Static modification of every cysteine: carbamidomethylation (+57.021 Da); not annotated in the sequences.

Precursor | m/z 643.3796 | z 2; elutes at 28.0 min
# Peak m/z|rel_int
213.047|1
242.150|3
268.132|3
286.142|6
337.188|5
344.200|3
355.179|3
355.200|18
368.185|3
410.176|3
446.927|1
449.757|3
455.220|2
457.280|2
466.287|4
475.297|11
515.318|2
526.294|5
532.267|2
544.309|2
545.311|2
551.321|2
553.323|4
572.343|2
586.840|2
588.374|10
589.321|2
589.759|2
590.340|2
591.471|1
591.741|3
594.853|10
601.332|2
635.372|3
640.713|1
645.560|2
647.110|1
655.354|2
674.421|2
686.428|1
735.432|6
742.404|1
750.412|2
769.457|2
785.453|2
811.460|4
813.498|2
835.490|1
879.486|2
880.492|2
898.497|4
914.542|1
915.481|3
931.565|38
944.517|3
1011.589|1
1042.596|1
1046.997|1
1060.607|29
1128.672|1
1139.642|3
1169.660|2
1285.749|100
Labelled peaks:
* 588.37 = y5
* 735.43 = y6
* 931.57 = y8
* 466.29 = y8^2+
* 1060.61 = y9
* 594.85 = y10^2+
* 355.20 = b3
* 551.32 = b5
* 898.50 = b8
* 449.76 = b8^2+
* 1011.59 = b9
* 1139.64 = b10
* 457.28 = y4-H2O
* 914.54 = y8-NH3
* 1042.60 = y9-H2O
* 337.19 = b3-H2O
* 880.49 = b8-H2O
* 1285.75 = precursor
* 242.15 = int IQ
* 344.20 = int PVF
Suggested sequence: PKEPVFISIQK
ID confidence: 99%
Close rivals: none in contention
Modifications: none
Chemical formula: C61H100N14O16
Theoretical neutral mass: 1284.7442 Da
Precursor error: +0.4 ppm
Bonds covered: 8 of 10
Protein: ExbD-family protein (CCNA_00324, A0A0H3C4A4)
Position in protein: 68-78
Organism: Caulobacter vibrioides
Observed mass: 1284.745 Da
Stretches of unproven order: P4-V5, I7-S8

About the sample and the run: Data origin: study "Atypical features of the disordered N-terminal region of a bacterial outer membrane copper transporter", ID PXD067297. The specimen is from Caulobacter vibrioides NA1000. Conditions of this sample: strain: NA1000; medium: PYE. Digest: trypsin. Run on timsTOF Pro.